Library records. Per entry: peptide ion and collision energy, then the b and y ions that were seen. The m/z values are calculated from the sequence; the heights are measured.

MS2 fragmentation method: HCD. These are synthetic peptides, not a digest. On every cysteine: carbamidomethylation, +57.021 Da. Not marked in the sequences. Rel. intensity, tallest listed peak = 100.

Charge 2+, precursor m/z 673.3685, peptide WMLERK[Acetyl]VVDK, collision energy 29
pk 147.113 64 "y1"
pk 262.140 100 "y2"
pk 318.127 33 "b2"
pk 361.208 48 "y3"
pk 431.211 6 "b3"
pk 443.734 11 "b6++"
pk 460.277 8 "y4"
pk 493.268 20 "b7++"
pk 514.809 24 "y8++"
pk 542.802 7 "b8++"
pk 560.254 5 "b4"
pk 580.329 36 "y9++"
pk 600.316 18 "b9++"
pk 630.382 6 "y5"
pk 716.355 14 "b5"
pk 786.483 16 "y6"
pk 886.460 14 "b6"
pk 915.526 19 "y7"
pk 985.529 61 "b7"
pk 1028.610 66 "y8"
pk 1084.597 95 "b8"
pk 1159.650 19 "y9"
pk 1199.624 79 "b9"

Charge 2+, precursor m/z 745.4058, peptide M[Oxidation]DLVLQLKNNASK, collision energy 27
pk 147.113 10 "y1"
pk 234.145 20 "y2"
pk 263.070 37 "b2"
pk 305.182 7 "y3"
pk 376.154 95 "b3"
pk 419.225 7 "y4"
pk 475.222 54 "b4"
pk 508.298 10 "y9++"
pk 533.268 29 "y5"
pk 557.833 7 "y10++"
pk 588.306 15 "b5"
pk 614.375 39 "y11++"
pk 661.363 32 "y6"
pk 716.365 10 "b6"
pk 774.447 41 "y7"
pk 829.449 12 "b7"
pk 902.505 51 "y8"
pk 1015.589 100 "y9"
pk 1114.658 41 "y10"
pk 1185.630 2 "b10"
pk 1227.742 2 "y11"
pk 1256.667 10 "b11"
pk 1343.699 7 "b12"

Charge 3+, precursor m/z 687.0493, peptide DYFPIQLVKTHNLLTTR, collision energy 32
pk 175.119 7 "y1"
pk 276.167 2 "y2"
pk 279.098 51 "b2"
pk 377.214 6 "y3"
pk 426.166 5 "b3"
pk 427.746 4 "y7++"
pk 478.270 4 "y8++"
pk 490.298 8 "y4"
pk 523.219 1 "b4"
pk 542.317 10 "y9++"
pk 591.851 12 "y10++"
pk 603.382 7 "y5"
pk 648.393 16 "y11++"
pk 712.423 30 "y12++"
pk 717.425 13 "y6"
pk 768.965 20 "y13++"
pk 817.491 100 "y14++"
pk 854.484 11 "y7"
pk 891.025 21 "y15++"
pk 955.532 20 "y8"
pk 1083.627 21 "y9"
pk 1182.695 10 "y10"
pk 1295.779 6 "y11"
pk 1423.838 3 "y12"

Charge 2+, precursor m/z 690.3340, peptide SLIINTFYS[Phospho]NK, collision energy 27
pk 147.113 3 "y1"
pk 201.123 100 "b2"
pk 261.156 6 "y2"
pk 314.207 93 "b3"
pk 427.292 12 "b4"
pk 428.154 13 "y3"
pk 533.734 2 "y8++"
pk 590.276 6 "y9++"
pk 591.217 7 "y4"
pk 642.382 3 "b6"
pk 646.818 2 "y10++"
pk 738.286 14 "y5"
pk 839.333 27 "y6"
pk 953.376 81 "y7"
pk 1066.460 78 "y8"
pk 1179.545 33 "y9"

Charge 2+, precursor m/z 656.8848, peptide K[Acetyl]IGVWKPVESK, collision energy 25
pk 147.113 8 "y1"
pk 234.145 46 "y2"
pk 284.197 37 "b2"
pk 341.218 15 "b3"
pk 363.187 8 "y3"
pk 440.287 30 "b4"
pk 515.290 35 "y9++"
pk 540.316 1 "b9++"
pk 559.309 39 "y5"
pk 571.832 11 "y10++"
pk 583.832 3 "b10++"
pk 626.366 14 "b5"
pk 687.404 18 "y6"
pk 754.461 9 "b6"
pk 873.483 53 "y7"
pk 950.582 8 "b8"
pk 972.551 9 "y8"
pk 1029.573 100 "y9"
pk 1079.625 39 "b9"
pk 1142.657 7 "y10"
pk 1166.657 7 "b10"

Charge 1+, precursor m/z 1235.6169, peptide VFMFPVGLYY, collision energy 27
pk 247.144 26 "b2"
pk 345.145 6 "y2"
pk 378.185 26 "b3"
pk 515.250 5 "y4"
pk 525.253 12 "b4"
pk 622.306 8 "b5"
pk 711.371 100 "y6"
pk 721.374 9 "b6"
pk 778.396 8 "b7"
pk 858.440 19 "y7"
pk 891.480 18 "b8"
pk 1054.543 8 "b9"